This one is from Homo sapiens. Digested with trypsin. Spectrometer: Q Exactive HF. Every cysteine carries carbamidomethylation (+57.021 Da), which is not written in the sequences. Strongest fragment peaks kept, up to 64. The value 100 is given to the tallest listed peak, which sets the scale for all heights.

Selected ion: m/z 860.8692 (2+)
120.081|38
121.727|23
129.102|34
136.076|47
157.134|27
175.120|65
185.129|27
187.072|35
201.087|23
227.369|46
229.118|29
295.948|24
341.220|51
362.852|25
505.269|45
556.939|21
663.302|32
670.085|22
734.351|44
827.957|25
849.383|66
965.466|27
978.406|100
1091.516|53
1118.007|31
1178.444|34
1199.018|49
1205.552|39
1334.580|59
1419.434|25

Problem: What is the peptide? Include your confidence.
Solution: ADAEENLEDAMEEVR - 99%

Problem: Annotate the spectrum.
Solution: 175.120 y1+, 663.302 y5+, 734.351 y6+, 849.383 y7+, 978.406 y8+, 1091.516 y9+, 1205.552 y10+, 1334.580 y11+, 187.072 b2+, 201.087 internal AE, 229.118 internal EV

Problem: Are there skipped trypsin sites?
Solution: No site was missed.

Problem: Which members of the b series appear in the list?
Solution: b2.

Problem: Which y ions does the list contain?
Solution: y1, y5, y6, y7, y8, y9, y10 and y11.

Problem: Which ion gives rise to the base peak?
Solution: Identity of m/z 978.406: y8+ - the last 8 residues (EDAMEEVR), charge 1+.